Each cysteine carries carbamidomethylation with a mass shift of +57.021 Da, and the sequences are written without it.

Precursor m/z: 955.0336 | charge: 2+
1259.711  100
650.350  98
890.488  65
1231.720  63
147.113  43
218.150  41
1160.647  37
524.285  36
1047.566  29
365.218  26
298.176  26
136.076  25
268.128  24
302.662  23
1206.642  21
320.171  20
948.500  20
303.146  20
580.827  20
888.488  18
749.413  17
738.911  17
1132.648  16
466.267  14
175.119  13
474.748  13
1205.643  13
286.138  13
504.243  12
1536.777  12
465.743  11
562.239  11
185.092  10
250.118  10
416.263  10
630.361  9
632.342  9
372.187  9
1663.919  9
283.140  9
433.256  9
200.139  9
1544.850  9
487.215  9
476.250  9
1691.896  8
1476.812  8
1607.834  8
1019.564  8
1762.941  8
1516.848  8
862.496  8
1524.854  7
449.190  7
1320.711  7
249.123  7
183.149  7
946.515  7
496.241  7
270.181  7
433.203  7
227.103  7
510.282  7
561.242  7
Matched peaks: b11 (1259.711) | y6 (650.350) | a11 (1231.720) | y1 (147.113) | y2 (218.150) | b10 (1160.647) | b9 2+ (524.285) | b9 (1047.566) | y3 (365.218) | Y immonium (136.076) | int. PST-H2O (268.128) | b2 (320.171) | b8 (948.500) | b2-NH3 (303.146) | b10 2+ (580.827) | y7 (749.413) | y14 2+ (738.911) | a10 (1132.648) | y4 (466.267) | b8 2+ (474.748) | int. PST (286.138) | int. PSTFA (504.243) | b8-H2O 2+ (465.743) | int. PS (185.092) | b11 2+ (630.361) | y6-H2O (632.342) | a15 (1663.919) | b3 (433.256) | y2-H2O (200.139) | b14 (1544.850) | b15 (1691.896) | y14 (1476.812) | a9 (1019.564) | b16 (1762.941) | a14 (1516.848) | y8 (862.496) | int. TF (249.123) | precursor-NH3 2+ (946.515)
First choice: YRLPPGTYVIVPSTFAK
Estimated probability: 99%
PTMs: none
Formula: C92H141N21O23
Calculated mass: 1908.0509 Da
Precursor error: +0.9 ppm
Matched intensity: 72%
Bond coverage: 10 of 16
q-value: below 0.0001
Source protein: Calpain A (EmuJ_000911200, A0A068Y9K5)
Residues: 540-556
Measured neutral mass: 1908.053 Da
Order not shown by the fragments: Y1-R2, P4-Y8, P12-S13

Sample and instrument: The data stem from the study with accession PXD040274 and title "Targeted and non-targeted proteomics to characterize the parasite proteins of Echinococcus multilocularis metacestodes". Taxon: Echinococcus multilocularis. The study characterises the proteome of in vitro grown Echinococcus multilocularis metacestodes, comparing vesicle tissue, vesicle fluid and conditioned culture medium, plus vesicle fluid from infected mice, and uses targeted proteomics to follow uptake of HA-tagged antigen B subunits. Experimental condition: material: metacestode vesicle tissue; method: nanoLC C18, Q Exactive, data-dependent label-free. Proteolysis was carried out with trypsin. Acquired with HCD fragmentation.